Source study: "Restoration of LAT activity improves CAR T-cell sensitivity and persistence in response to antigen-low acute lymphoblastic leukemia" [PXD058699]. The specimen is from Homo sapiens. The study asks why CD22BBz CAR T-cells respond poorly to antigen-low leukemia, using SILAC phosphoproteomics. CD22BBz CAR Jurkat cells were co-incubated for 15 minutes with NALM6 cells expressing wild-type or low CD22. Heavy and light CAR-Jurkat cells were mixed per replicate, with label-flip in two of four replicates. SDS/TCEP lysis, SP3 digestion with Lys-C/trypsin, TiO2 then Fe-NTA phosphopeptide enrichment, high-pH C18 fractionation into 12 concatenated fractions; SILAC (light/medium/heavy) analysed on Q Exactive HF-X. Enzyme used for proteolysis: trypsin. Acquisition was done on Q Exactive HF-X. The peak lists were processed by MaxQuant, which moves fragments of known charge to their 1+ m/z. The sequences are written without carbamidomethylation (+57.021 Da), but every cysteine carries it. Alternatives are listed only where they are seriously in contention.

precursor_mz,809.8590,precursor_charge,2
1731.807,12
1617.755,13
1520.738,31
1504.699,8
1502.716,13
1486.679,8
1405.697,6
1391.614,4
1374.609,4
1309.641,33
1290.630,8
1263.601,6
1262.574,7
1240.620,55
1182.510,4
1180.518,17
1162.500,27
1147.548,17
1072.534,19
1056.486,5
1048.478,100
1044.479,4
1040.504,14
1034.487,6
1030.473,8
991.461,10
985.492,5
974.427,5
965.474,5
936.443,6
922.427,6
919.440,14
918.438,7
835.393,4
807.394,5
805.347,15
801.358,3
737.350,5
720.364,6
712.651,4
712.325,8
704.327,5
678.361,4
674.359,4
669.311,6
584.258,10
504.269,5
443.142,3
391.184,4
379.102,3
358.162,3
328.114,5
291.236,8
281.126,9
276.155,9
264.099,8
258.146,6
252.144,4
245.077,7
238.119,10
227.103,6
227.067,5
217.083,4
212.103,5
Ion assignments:
  276.155 y2 +EK
  391.184 y3 +D
  504.269 y4 +L
  985.492 y9
  1072.534 y10 +S
  1240.620 y12 +PA
  212.103 b2 +NP
  379.102 b3 +S(+79.97)
  258.146 y2-H2O
  1309.641 y13-H3PO4
  1486.679 y14-H2O
  281.126 b3-H3PO4
  1374.609 b14-H3PO4
  801.358 precursor-NH3(2+)
  358.162 int. LDE
Ranking:
* NPS(+79.97)PASSSHAVLDEK | 0.99
Modified residues: phosphorylation on S3 | Molecular formula: C64H104N19O28P | Monoisotopic mass: 1617.7036 Da | Error: -0.1 ppm | Backbone bonds with an ion: 7 of 14 | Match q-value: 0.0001 | Protein's organism: Homo sapiens | Observed mass: 1617.703 Da | Stretches of unproven order: N1-P2, P4-A5, S7-V11, E14-K15